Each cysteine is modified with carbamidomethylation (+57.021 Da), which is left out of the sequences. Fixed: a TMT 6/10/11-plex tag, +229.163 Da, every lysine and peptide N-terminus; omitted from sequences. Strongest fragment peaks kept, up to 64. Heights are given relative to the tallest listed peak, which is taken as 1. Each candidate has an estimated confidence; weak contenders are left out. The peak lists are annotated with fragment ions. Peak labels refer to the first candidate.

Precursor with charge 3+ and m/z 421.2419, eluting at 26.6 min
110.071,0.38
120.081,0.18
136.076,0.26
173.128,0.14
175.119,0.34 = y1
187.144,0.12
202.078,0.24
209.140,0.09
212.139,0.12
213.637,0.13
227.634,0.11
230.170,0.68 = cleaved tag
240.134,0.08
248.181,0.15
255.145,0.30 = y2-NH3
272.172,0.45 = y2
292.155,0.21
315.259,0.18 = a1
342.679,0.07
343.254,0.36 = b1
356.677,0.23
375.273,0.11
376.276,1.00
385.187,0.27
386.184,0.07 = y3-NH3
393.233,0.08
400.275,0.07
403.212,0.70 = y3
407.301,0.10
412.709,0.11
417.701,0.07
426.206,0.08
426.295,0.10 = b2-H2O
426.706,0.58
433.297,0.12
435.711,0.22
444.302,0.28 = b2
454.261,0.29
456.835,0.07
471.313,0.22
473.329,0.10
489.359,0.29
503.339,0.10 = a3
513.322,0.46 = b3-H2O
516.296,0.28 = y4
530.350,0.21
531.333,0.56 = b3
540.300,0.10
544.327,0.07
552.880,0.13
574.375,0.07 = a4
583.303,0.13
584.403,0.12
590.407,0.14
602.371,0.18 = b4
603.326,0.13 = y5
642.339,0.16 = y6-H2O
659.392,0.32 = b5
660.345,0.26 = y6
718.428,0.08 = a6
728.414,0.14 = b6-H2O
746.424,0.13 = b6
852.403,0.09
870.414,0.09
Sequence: ITSAGSIMPR, probability 99%
Mods: only the fixed ones
Precursor error: -1.9 ppm
Explained intensity: 46%
Cleavages seen: 9 of 9
Stretches of unproven order: none

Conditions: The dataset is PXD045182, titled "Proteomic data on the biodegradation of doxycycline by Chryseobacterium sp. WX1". This sample is of Chryseobacterium sp. P567 origin. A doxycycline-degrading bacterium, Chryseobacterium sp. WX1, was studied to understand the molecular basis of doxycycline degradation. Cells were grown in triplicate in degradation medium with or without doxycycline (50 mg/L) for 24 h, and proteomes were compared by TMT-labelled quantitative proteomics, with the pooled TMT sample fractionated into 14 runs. The sample: strain: WX1; material: cells; time: 24 h; medium: doxycycline degradation medium. Digestion: trypsin. Measured on Orbitrap Exploris 480 (HCD).